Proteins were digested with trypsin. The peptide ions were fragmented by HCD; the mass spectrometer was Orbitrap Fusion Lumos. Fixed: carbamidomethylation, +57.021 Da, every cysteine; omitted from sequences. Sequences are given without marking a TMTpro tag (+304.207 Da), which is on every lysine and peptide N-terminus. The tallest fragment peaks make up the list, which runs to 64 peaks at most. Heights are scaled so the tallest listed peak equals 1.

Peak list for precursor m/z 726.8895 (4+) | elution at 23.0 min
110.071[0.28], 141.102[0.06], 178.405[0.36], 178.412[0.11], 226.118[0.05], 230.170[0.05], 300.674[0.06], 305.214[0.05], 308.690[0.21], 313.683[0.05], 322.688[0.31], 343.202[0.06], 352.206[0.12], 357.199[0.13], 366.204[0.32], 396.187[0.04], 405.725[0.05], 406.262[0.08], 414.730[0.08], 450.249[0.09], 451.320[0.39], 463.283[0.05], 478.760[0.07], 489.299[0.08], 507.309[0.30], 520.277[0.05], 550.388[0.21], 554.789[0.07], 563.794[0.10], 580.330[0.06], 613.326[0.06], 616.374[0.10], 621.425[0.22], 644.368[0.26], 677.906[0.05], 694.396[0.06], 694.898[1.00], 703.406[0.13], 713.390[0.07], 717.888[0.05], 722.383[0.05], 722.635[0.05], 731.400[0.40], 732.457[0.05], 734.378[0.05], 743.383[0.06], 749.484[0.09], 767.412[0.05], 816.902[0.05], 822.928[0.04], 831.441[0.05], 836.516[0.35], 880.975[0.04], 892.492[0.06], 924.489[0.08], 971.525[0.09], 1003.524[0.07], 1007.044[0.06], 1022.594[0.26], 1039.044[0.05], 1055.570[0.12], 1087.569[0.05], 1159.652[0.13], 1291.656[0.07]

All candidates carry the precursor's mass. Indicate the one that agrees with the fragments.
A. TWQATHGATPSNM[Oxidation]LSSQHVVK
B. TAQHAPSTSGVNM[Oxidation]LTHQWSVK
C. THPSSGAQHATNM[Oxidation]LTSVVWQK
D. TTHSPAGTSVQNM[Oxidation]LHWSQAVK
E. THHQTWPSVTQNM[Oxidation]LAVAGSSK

D

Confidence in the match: very strong, 99%
Fragment assignments: b4 at 731.40; y1 at 451.32; y5 at 836.52; b4^2 at 366.20; b3^2 at 322.69; b2 at 507.31; imm H at 110.07; y6 at 1022.59; b3 at 644.37; y3 at 621.43; y2 at 550.39; y7 at 1159.65; a4 at 703.41; b4-18^2 at 357.20; y17-64^2 at 1055.57; b9-18^2 at 563.79; a3 at 616.37; b6^2 at 450.25; y4 at 749.48; y15-64^2 at 971.53; y13^2 at 924.49; b5^2 at 414.73; b2-18 at 489.30; b1 at 406.26; y15^2 at 1003.52; b4-18 at 713.39; b7^2 at 478.76; b10-18^2 at 613.33; y16-64^2 at 1007.04; y7^2 at 580.33; b12^2 at 743.38; y13-64^2 at 892.49; b13^2 at 816.90; y10^2 at 767.41; y16^2 at 1039.04; b5-18^2 at 405.73; b3-18^2 at 313.68; prec-18^4 at 722.38; y17^2 at 1087.57; b8-18^2 at 520.28; intact tag at 305.21; internal-PAG at 226.12; prec-17^4 at 722.64; y4-17 at 732.46; y11^2 at 831.44; b12-18^2 at 734.38; y11-17^2 at 822.93; y12^2 at 880.98